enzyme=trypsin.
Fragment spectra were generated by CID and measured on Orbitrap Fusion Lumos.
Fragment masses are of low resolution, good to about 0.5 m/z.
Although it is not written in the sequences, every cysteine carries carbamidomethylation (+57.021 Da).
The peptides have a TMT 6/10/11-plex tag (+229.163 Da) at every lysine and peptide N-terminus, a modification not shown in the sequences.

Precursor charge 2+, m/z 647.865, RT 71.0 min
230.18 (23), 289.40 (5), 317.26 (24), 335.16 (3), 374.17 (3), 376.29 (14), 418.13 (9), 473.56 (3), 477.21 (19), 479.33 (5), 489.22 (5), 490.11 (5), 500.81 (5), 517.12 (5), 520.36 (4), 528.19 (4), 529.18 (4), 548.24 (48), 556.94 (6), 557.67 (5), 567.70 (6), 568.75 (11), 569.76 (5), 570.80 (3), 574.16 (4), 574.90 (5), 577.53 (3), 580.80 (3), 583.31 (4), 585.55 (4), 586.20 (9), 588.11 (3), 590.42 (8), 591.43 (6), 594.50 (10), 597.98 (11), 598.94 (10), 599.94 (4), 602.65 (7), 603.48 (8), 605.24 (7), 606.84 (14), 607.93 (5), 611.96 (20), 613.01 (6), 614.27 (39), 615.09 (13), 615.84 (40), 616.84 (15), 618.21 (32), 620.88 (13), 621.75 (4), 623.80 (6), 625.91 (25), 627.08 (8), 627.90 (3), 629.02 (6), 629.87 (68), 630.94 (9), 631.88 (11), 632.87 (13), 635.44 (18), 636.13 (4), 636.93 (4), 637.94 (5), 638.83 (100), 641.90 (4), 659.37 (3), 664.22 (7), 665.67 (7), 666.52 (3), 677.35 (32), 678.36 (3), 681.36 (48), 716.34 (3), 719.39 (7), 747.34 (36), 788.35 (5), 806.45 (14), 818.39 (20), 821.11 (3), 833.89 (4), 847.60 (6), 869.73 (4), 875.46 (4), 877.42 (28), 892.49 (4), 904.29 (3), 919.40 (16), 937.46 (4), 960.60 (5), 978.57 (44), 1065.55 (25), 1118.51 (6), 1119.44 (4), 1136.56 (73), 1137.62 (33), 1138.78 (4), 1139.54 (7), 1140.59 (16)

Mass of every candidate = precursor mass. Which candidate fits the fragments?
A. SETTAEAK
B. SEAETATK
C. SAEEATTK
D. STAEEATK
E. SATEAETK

D, that is, STAEEATK.

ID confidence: 0.99
Annotation:
- 376.29: y1
- 477.21: y2
- 548.24: y3
- 677.35: y4
- 806.45: y5
- 877.42: y6
- 978.57: y7
- 317.26: b1
- 418.13: b2
- 489.22: b3
- 618.21: b4
- 747.34: b5
- 818.39: b6
- 919.40: b7
- 659.37: y4-H2O
- 788.35: y5-H2O
- 638.83: precursor-H2O²⁺
- 678.36: y4 M+1